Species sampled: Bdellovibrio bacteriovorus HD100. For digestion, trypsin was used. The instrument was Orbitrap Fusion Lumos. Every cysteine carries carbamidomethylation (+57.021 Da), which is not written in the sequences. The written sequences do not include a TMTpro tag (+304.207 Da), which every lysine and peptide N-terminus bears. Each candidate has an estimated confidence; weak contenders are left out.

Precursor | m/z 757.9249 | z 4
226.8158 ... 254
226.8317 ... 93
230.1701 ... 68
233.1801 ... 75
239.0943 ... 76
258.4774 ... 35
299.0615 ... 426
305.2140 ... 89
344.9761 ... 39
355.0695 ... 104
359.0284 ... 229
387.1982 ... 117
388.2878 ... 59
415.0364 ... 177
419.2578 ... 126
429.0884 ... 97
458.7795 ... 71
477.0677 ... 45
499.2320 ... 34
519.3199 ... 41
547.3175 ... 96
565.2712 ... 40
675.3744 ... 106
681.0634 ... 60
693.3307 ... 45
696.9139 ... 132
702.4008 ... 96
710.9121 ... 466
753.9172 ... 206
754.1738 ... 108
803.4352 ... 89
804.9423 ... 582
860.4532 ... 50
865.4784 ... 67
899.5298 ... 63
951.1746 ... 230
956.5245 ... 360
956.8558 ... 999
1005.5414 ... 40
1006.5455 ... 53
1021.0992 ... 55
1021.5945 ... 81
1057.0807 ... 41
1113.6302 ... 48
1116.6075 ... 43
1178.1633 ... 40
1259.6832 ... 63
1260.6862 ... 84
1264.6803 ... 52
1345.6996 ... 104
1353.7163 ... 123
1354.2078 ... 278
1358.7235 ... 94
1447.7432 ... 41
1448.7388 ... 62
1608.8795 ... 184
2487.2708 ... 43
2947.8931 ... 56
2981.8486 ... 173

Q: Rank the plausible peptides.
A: NQQQGQKPPQNQQPKPDR, 99%

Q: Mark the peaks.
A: 305.2140: cleaved tag, 387.1982: y3, 419.2578: b1, 458.7795: y5++, 519.3199: a2, 547.3175: b2, 565.2712: int PPQNQ, 675.3744: b3, 681.0634: y12+++, 693.3307: int PPQNQQ, 702.4008: b7-NH3++, 710.9121: b7++, 803.4352: b4, 804.9423: y11++, 860.4532: b5, 899.5298: y5-NH3, 1021.0992: y12++, 1021.5945: y12++ isotope, 1057.0807: b13++, 1113.6302: y14++, 1608.8795: y11

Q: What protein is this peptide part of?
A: 2Fe-2S ferredoxin-type domain-containing protein (Bd1190, Q6MNQ1), residues 247 to 264.

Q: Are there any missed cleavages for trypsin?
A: No, none.

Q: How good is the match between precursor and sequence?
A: Since the calculated m/z is 757.9269, the error works out to -2.6 ppm.